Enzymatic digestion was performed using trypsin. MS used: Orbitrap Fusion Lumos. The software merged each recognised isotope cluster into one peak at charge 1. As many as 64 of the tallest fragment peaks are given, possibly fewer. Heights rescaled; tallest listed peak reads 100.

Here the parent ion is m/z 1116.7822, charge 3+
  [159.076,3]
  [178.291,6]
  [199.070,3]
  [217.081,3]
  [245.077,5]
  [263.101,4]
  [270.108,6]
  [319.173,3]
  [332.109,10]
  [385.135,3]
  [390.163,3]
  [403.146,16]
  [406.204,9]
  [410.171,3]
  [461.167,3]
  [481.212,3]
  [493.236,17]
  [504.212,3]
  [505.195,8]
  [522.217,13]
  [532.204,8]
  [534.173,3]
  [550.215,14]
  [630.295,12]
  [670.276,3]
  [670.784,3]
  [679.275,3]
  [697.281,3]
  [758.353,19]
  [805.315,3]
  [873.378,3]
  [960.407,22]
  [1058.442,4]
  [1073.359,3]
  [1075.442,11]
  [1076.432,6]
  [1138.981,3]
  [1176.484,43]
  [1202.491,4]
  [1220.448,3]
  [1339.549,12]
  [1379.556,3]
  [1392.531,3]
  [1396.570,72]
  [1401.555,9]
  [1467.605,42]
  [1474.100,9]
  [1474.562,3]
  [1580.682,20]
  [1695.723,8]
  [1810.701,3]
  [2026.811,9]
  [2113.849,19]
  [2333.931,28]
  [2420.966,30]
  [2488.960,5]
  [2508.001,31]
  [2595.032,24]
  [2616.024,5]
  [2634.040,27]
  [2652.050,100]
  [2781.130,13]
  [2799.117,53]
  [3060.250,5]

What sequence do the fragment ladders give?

For precursor m/z 1116.7822 and charge 3+: neutral mass 3347.325 Da.

The y series goes from the C-terminus, and its starting value is water plus a proton (19.018):
y? 319.173: +300.155 = a gap of unknown composition
y? 406.204: +87.031 = S
y? 493.236: +87.032 = S
y? 630.295: +137.059 = H
y? 758.353: +128.058 = Q
y? 873.378: +115.025 = D
y? 960.407: +87.029 = S
y? 1075.442: +115.035 = D
y? 1176.484: +101.042 = T
y? 1339.549: +163.065 = Y
y? 1396.570: +57.021 = G
y? 1467.605: +71.035 = A
y? 1580.682: +113.077 = L/I
y? 1695.723: +115.041 = D
y? 2026.811: +331.088 = a gap of unknown composition
y? 2113.849: +87.038 = S
y? 2333.931: +220.082 = a gap that fits G + Y (order open)
y? 2420.966: +87.035 = S
y? 2508.001: +87.035 = S
y? 2595.032: +87.031 = S
y? 2652.050: +57.018 = G
y? 2799.117: +147.067 = F
The gap from the last y ion to the whole peptide (MH+) is 549.22, which corresponds to a gap of unknown composition

From a start of one proton (1.007), the b ions read from the N-terminal end:
b2 159.076: +158.069 = a gap that fits A + S, or G + T (order open)
b4 403.146: +244.070 = a gap that fits D + E, or M(+15.99) + P (order open)
b5 550.215: +147.069 = F
b6 697.281: +147.066 = F

Partial sequence: <158.069><244.070>FFGSSS<220.082>S<331.088>DLAGYTDSDQHSS<300.155>. Each L may be isoleucine.

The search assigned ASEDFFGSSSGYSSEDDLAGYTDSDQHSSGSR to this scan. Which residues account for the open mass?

158.069: AS, 158.069 by calculation
244.070: ED, 244.070 by calculation
220.082: GY, 220.085 by calculation
331.088: SED, 331.102 by calculation
300.155: GSR, 300.155 by calculation
Whole peptide: calculated 3347.325 Da, measured 3347.325.

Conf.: high
Labelled peaks: b2 = 159.076 | internal SE-H2O = 199.070 | internal SE = 217.081 | internal ED = 245.077 | internal DF = 263.101 | b3-H2O = 270.108 | y3 = 319.173 | internal SED = 332.109 | b4-H2O = 385.135 | b4 = 403.146 | y4 = 406.204 | internal DFF = 410.171 | y5 = 493.236 | a5 = 522.217 | b5-H2O = 532.204 | b5 = 550.215 | y6 = 630.295 | y12^2 = 670.276 | b6-H2O = 679.275 | b6 = 697.281 | y7 = 758.353 | y8 = 873.378 | y9 = 960.407 | y10 = 1075.442 | y11 = 1176.484 | y12 = 1339.549 | y13 = 1396.570 | y14 = 1467.605 | y15 = 1580.682 | y16 = 1695.723 | y19 = 2026.811 | y20 = 2113.849 | y22 = 2333.931 | y23 = 2420.966 | y24 = 2508.001 | y25 = 2595.032 | y26-H2O = 2634.040 | y26 = 2652.050 | y27-H2O = 2781.130 | y27 = 2799.117